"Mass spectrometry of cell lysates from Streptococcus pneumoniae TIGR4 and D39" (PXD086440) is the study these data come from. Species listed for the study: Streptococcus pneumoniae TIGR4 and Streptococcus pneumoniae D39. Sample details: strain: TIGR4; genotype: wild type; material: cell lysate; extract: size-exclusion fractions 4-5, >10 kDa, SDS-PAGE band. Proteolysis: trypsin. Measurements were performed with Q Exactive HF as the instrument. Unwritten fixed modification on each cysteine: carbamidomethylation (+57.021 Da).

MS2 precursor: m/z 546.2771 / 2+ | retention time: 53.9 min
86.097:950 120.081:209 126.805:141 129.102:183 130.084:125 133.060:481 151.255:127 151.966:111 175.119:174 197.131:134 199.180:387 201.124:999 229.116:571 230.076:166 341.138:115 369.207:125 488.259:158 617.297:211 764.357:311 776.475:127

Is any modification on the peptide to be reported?
No, none to report.

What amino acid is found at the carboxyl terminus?
Arginine (R)

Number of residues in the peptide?
Number of residues: 10.

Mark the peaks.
[(86.097, "imm L/I"), (120.081, "imm F"), (175.119, "y1+"), (201.124, "a2+"), (229.116, "b2+"), (488.259, "y5+"), (617.297, "y6+"), (764.357, "y7+")]

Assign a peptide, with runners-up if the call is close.
DLVFENAGAR
Probability correct: 0.99